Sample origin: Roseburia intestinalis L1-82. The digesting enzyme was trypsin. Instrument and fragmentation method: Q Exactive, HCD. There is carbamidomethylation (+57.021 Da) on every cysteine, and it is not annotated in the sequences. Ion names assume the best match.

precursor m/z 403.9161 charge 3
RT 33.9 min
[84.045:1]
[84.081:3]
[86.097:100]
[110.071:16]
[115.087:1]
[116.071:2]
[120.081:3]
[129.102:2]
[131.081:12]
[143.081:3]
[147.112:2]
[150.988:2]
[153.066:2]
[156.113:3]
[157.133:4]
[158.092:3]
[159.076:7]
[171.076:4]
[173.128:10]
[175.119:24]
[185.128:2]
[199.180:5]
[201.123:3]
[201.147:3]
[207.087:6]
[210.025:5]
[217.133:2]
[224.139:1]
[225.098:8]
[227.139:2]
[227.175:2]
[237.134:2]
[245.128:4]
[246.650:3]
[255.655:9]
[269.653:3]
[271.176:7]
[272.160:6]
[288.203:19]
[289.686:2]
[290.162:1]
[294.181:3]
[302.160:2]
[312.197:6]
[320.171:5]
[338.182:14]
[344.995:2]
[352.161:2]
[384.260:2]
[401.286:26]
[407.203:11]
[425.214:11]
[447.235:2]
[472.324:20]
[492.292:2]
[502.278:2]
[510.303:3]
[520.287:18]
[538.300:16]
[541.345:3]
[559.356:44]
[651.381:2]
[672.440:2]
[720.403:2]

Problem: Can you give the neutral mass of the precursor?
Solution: 1208.726 Da, the result of (m/z minus 1.00728) times 3.

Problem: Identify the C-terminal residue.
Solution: Arginine, written R.

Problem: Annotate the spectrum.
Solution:
- 175.119: y1 +R
- 288.203: y2 +I
- 401.286: y3 +L
- 201.147: y3^2
- 472.324: y4 +A
- 559.356: y5 +S
- 672.440: y6 +I
- 201.123: b2 +TV
- 338.182: b3 +H
- 425.214: b4 +S
- 538.300: b5 +L
- 269.653: b5^2
- 651.381: b6 +I
- 158.092: y1-17
- 271.176: y2-17
- 384.260: y3-17
- 541.345: y5-18
- 320.171: b3-18
- 407.203: b4-18
- 520.287: b5-18
- 720.403: b7-18
- 173.128: a2
- 510.303: a5
- 131.081: internal SA-28
- 157.133: internal AL-28
- 159.076: internal SA
- 185.128: internal AL
- 199.180: internal LI-28
- 207.087: internal HS-18
- 225.098: internal HS
- 227.175: internal LI
- 237.134: internal VH
- 272.160: internal ISA
- 86.097: L/I immonium
- 110.071: H immonium

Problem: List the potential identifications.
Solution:
- TVHSLISALIR, 99%